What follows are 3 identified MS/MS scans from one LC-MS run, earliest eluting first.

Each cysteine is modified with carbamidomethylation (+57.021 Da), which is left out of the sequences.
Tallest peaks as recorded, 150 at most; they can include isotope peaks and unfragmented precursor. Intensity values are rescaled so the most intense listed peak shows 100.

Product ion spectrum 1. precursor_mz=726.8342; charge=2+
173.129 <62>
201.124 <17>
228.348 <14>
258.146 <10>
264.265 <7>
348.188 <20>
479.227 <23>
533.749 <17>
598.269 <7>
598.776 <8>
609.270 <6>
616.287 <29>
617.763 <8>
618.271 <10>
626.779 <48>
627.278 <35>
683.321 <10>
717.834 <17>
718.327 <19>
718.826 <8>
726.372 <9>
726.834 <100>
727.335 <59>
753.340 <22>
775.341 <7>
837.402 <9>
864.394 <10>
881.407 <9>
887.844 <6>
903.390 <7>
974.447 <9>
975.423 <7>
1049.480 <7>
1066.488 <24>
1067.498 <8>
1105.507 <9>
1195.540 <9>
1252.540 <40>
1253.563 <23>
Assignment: SIGEGQQHHMGGSK
Estimated confidence: confident, 99%
Alternatives: none
Assignments: 173.129: a2, 201.124: b2, 258.146: b3, 348.188: y4, 479.227: y5, 533.749: y10(2+), 598.269: y11(2+), 598.776: y11(2+)+i, 616.287: y6, 618.271: y12-NH3(2+), 626.779: y12(2+), 627.278: y12(2+)+i, 683.321: y13(2+), 717.834: parent-H2O(2+), 718.327: parent-NH3(2+), 718.826: parent-NH3(2+)+i, 726.834: parent(2+), 727.335: parent(2+)+i, 753.340: y7, 881.407: y8, 974.447: b9, 1066.488: y10, 1067.498: y10+i, 1195.540: y11, 1252.540: y12

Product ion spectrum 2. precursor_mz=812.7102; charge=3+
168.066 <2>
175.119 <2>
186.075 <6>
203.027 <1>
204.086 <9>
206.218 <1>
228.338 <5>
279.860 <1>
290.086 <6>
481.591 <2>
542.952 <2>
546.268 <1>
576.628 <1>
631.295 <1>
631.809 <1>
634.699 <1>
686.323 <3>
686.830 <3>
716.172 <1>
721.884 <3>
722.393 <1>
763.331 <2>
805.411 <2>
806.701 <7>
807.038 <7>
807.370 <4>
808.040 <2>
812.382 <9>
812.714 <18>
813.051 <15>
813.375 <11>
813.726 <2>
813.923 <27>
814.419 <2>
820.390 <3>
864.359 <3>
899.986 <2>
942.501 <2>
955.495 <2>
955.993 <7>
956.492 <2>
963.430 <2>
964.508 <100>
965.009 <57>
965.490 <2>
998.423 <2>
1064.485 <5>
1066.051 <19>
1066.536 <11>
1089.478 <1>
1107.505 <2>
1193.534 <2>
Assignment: RQSGLYDGQTHQTVTNCAQDR via the M+1 peak
Estimated confidence: fairly confident, 90%
Alternatives: none
Assignments: 175.119: y1, 686.323: b12(2+), 686.830: b12(2+)+i, 806.701: parent-NH3(3+), 807.038: parent-NH3(3+)+i, 807.370: parent-NH3(3+)+2i, 820.390: b7, 864.359: y7, 963.430: y8, 1064.485: y9, 1089.478: b10-NH3

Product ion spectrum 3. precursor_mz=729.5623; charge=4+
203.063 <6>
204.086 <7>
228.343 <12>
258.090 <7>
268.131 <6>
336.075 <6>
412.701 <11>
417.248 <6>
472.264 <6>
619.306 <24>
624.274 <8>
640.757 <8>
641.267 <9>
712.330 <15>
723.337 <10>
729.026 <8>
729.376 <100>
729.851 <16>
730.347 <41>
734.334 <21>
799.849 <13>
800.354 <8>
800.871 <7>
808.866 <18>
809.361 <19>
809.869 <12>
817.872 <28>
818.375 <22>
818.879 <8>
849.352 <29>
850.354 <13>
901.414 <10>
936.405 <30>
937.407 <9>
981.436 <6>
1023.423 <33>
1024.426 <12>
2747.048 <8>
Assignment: M(ox)KSSSSVTTSEAHPSTPCSSDDSDLER via the M+1 peak
Estimated confidence: fairly confident, 90%
Alternatives: none
Assignments: 258.090: internal-PC, 412.701: b8(2+), 417.248: y3, 619.306: y5, 624.274: b6, 640.757: y11(2+), 723.337: b7, 734.334: y6, 808.866: b16-H2O(2+), 809.361: b16-H2O(2+)+i, 809.869: b16-H2O(2+)+2i, 817.872: b16(2+), 818.375: b16(2+)+i, 818.879: b16(2+)+2i, 849.352: y7, 850.354: y7+i, 936.405: y8, 937.407: y8+i, 1023.423: y9, 1024.426: y9+i

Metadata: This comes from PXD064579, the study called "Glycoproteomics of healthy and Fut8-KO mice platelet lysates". Sample: Mus musculus. Recorded for this sample: material: platelet lysate; extract: HILIC glycopeptide enrichment of tryptic peptides. The protease here was trypsin. Fragmentation: HCD; instrument: Orbitrap Exploris 480.